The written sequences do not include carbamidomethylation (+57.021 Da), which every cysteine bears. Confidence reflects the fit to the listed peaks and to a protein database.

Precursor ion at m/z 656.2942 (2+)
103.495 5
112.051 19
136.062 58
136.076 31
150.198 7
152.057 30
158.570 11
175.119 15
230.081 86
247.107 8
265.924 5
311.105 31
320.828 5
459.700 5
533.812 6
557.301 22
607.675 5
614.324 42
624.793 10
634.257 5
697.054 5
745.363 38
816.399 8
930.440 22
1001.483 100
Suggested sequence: YM(ox)ANAMGPEGVR
Probability correct: 99%
Calculated monoisotopic mass: 1310.5747 Da; Mass error: -0.7 ppm; Cleavages seen: 7 of 11; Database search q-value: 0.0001; Organism: Escherichia coli; Observed mass: 1310.574 Da; Residues the ladder does not order: Y1-M2, P8-V11
Explained peaks: 136.076 Y immonium, 175.119 y1, 247.107 b2-CH4SO, 311.105 b2, 557.301 y5, 614.324 y6, 745.363 y7, 816.399 y8, 930.440 y9, 1001.483 y10

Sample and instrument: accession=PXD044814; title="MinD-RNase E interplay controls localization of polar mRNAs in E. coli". The analysed material came from Escherichia coli. Recorded for this sample: strain: chi1488 (minicell-producing); material: minicells (cell poles); extract: anti-GFP pull-down of MS2-GFP-bound RNA, on-bead tryptic digest. Digest: trypsin. The instrument in this experiment was Q Exactive Plus. Processing: isotope clusters collapsed and converted to charge 1; other peaks left as measured.